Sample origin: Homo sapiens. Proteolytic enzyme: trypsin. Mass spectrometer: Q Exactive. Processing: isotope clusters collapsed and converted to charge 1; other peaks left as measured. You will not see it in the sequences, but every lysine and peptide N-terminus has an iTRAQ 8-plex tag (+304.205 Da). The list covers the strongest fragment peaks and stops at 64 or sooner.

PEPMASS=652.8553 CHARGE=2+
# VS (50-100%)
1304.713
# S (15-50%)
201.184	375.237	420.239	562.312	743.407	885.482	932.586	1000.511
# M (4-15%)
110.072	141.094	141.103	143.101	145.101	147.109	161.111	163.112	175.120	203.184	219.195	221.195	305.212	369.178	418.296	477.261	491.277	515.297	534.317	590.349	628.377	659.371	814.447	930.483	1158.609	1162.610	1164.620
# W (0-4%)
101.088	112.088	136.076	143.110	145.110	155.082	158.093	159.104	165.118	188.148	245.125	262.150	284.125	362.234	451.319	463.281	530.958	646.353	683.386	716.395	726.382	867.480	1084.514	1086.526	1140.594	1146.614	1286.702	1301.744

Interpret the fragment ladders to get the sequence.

For the precursor at m/z 652.8553 in charge state 2+, the neutral mass is 1303.696 Da.

The y series goes from the C-terminus, and its starting value is water plus a proton (19.018):
y1 175.120: +156.102 = R
y2 262.150: +87.030 = S
y3 375.237: +113.087 = L/I
y? 646.353: +271.116 = tentatively D + R, order unknown
y? 743.407: +97.054 = P
y? 814.447: +71.040 = A
y? 885.482: +71.035 = A
What remains between the final y ion and the whole peptide (MH+)? 419.22 = D with the terminal +304.21

b series (read from the N-terminus; start 1.007, a proton):
b1 420.239: +419.232 = D with the terminal +304.21
b2 491.277: +71.038 = A
b3 562.312: +71.035 = A
b4 659.371: +97.059 = P
b5 716.395: +57.024 = G
b7 930.483: +214.088 = tentatively D + V, order unknown
From the end of the b ladder to the whole peptide (MH+, less water): 356.21 = a stretch that the mass alone does not identify

Together the steps give DAAPG(214.088 Da)LSR, with each open stretch written as its mass. L stands for leucine or isoleucine, which have the same mass.

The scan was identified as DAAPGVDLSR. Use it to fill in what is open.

214.088 Da is VD, whose residues add up to 214.095.
Whole peptide: calculated 1303.704 Da, measured 1303.696.

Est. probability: 99%
Identified fragments:
y1	175.120
y2	262.150
y3	375.237
y6	646.353
y7	743.407
y8	814.447
y9	885.482
b1	420.239
b2	491.277
b3	562.312
b4	659.371
b5	716.395
b7	930.483
y1-NH3	158.093
y2-NH3	245.125
y7-NH3	726.382
y9-H2O	867.480
a2	463.281
a3	534.317
precursor	1304.713
int. PGVD	369.178
imm R-NH3	112.088
tag ion	305.212